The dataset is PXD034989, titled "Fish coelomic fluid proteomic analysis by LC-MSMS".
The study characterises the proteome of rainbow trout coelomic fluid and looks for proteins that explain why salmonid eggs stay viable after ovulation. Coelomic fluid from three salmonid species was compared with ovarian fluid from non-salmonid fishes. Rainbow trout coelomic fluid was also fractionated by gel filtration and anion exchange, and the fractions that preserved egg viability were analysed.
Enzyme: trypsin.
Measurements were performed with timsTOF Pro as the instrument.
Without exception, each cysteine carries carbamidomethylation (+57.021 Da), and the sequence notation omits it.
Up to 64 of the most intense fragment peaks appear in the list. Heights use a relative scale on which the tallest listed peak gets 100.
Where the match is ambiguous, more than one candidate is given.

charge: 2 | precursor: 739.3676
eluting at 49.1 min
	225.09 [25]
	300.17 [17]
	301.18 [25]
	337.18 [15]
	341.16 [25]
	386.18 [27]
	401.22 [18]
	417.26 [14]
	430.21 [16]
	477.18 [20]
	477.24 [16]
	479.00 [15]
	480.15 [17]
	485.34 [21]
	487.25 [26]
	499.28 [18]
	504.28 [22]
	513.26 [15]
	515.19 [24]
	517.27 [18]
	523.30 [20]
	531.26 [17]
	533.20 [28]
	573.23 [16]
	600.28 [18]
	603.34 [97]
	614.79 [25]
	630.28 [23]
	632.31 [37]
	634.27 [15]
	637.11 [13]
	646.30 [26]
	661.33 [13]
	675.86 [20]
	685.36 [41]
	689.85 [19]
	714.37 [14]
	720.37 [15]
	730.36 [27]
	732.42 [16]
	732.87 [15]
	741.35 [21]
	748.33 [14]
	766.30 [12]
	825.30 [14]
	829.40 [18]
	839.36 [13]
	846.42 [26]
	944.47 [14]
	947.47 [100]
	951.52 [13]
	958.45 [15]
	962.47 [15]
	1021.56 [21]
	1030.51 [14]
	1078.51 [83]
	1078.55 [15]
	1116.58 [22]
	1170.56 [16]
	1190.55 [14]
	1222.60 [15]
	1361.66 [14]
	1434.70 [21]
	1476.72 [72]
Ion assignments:
* 504.28 = y4
* 603.34 = y5 +V
* 846.42 = y7 +DQ
* 947.47 = y8 +T
* 1078.51 = y9 +M
* 531.26 = b5
* 632.31 = b6 +T
* 1190.55 = b11
* 487.25 = y4-NH3
* 714.37 = y6-NH3
* 829.40 = y7-NH3
* 513.26 = b5-H2O
* 730.36 = precursor-H2O 2+
* 430.21 = LGQM internal
Potential peptides:
#1 TLGQMTDQVSEIR	likely
#2 TLGQMTDQVSELR	long shot